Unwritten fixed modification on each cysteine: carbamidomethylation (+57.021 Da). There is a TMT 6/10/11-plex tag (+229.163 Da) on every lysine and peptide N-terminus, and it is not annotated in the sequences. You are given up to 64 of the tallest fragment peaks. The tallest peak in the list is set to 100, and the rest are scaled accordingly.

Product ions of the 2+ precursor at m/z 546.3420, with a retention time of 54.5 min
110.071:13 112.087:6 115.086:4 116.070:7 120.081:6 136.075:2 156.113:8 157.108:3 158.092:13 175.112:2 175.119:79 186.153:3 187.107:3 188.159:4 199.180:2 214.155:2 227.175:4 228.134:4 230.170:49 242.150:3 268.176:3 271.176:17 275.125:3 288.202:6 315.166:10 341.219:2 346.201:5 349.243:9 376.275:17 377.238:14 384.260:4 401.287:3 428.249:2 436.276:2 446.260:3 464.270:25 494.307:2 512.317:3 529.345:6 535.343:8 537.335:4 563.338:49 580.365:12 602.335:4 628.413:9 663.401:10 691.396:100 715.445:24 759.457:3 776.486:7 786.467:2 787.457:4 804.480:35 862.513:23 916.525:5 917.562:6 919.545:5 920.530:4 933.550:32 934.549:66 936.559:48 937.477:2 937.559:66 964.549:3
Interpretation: FSVQILR, 0.99
Chemical formula: C48[13C]4H87N12[15N]O12; Calculated mass: 1090.6702 Da; Precursor error: -0.7 ppm; Share of listed intensity explained: 61%; Source protein: Cytochrome P450 2F2 (Cyp2f2, P33267); Protein's organism: Mus musculus; Measured neutral mass: 1090.669 Da; Order not shown by the fragments: none
Identified fragments:
y1 175.119
y2 288.202
y3 401.287
y4 529.345
y5 628.413
y6 715.445
b1 377.238
b2 464.270
b3 563.338
b4 691.396
b5 804.480
b6 917.562
y1-H2O 157.108
y1-NH3 158.092
y2-NH3 271.176
y3-NH3 384.260
y4-NH3 512.317
b2-H2O 446.260
b5-H2O 786.467
b5-NH3 787.457
a1 349.243
a2 436.276
a3 535.343
a4 663.401
a5 776.486
parent-H2O²⁺ 537.335
int. SV 187.107
int. IL-CO 199.180
int. QI-CO 214.155
int. IL 227.175
int. VQ 228.134
int. QI 242.150
int. SVQ 315.166
int. VQI 341.219
int. SVQI 428.249
immonium R-NH3 112.087
immonium F 120.081
cleaved tag 230.170

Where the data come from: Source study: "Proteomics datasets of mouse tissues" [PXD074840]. Species sampled: Mus musculus. Sample details: strain: C57BL/6N; sex: male and female mixed in TMT set. Digestion protease: trypsin. Instrument and fragmentation method: Orbitrap Exploris 240, HCD.